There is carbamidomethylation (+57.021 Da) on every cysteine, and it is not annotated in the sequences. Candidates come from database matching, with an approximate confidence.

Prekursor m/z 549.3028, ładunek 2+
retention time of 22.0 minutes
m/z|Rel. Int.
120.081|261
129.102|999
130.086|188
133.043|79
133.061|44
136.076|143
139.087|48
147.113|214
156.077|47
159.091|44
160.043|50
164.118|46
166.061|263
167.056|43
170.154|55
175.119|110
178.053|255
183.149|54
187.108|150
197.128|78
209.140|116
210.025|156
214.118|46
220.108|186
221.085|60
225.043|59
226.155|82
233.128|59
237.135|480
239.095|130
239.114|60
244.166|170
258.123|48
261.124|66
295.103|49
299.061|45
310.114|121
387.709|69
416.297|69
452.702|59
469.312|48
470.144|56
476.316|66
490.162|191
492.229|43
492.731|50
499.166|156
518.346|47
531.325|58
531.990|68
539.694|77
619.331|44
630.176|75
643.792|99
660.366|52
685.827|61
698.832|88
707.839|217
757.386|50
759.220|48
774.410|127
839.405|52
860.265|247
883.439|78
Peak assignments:
y(1) +K: 147.113
y(3) +LR: 416.297
y(4) +D: 531.325
y(5) +E: 660.366
y(6) +N: 774.410
y(6)^2+: 387.709
y(1)-H2O: 129.102
y(1)-NH3: 130.086
y(6)-NH3: 757.386
a(2): 197.128
Interpretation: [Gln->pyro-Glu]-QLVNEDLRK
Match confidence: 0.90
Modifications: cyclisation to pyroglutamate on the N-terminus | Monoisotopic mass: 1096.5877 Da | Precursor mass error: +3.1 ppm | Intensity explained: 26% | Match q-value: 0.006 | Organism: Homo sapiens | Residues the ladder does not order: Q1-V3, L7-R8

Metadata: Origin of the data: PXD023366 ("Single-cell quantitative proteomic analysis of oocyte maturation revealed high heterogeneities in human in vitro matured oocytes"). Species sampled: Homo sapiens. The protein sample was treated with trypsin for digestion. Recorded with HCD fragmentation (instrument: Q Exactive HF).